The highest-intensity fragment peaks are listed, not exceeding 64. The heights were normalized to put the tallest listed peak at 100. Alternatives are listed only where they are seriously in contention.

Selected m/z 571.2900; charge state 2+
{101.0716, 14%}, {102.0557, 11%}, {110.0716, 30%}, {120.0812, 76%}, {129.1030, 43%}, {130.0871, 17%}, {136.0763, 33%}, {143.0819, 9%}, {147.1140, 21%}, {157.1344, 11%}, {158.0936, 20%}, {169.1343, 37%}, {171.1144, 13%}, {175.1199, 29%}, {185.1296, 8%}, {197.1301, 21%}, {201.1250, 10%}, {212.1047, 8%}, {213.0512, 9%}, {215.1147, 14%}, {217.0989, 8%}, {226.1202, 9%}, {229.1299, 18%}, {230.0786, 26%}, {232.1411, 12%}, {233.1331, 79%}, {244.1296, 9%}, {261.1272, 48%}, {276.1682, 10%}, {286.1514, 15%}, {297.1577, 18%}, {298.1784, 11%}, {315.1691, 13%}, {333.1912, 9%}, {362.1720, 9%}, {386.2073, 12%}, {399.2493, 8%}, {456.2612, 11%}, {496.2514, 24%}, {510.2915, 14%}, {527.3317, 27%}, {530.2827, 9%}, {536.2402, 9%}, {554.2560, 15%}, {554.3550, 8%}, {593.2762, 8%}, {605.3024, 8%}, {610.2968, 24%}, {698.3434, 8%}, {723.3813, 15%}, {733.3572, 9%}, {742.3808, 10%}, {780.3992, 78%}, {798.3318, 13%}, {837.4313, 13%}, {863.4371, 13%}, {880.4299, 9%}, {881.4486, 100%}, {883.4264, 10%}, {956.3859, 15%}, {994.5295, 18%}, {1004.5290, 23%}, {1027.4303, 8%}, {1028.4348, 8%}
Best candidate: M[Oxidation]LTGLNYTGR - 99%
Modified residues: oxidation on M1
Molecular formula: C48H80N14O16S
Calculated monoisotopic mass: 1140.5597 Da
Error: +5.0 ppm
Matched intensity: 47%
Protein: Probable phospholipase YOR022C, mitochondrial (YOR022C, Q12204)
Protein's organism: Saccharomyces cerevisiae
Measured neutral mass: 1140.565 Da
Order not fixed by the main ion series: none
Interpreted peaks:
136.08	imm Y
158.09	y1-NH3
171.11	internal GL
175.12	y1
197.13	b2-CH4SO
215.11	y2-NH3
232.14	y2
233.13	a2
261.13	b2
298.18	b3-CH4SO
333.19	y3
362.17	b3
386.21	internal TGLN
496.25	y4
593.28	y5-NH3
610.30	y5
723.38	y6
780.40	y7
863.44	y8-H2O
881.45	y8
994.53	y9

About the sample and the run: The sample analysed here came from Saccharomyces cerevisiae. Conditions of this sample: material: mitochondria; genotype: fmp40 deletion; method: Orbitrap Exploris 480, DDA positive mode. Digestion: trypsin. Fragmentation: HCD.